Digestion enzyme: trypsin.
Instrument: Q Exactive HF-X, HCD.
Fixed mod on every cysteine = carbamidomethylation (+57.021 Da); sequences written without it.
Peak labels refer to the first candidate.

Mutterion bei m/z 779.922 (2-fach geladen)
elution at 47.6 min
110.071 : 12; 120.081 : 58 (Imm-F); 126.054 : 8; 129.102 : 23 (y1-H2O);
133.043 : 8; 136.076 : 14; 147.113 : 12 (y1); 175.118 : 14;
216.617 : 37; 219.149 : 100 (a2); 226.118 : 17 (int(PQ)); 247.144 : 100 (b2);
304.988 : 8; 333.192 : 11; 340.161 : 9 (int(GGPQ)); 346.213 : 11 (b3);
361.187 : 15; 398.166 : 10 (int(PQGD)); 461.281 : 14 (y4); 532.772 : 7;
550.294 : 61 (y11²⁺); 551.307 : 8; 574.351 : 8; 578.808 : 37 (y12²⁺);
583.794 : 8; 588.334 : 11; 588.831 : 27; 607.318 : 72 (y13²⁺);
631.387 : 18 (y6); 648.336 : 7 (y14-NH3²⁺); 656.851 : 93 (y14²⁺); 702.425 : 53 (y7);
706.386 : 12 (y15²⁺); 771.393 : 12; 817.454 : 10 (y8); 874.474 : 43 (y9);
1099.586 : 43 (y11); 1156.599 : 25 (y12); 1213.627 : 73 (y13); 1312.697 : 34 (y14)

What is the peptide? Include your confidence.
1) FVVGGPQGDAGLTGRK, probability 99%

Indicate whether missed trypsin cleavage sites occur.
Yes, 1; the enzyme did not cut after R15.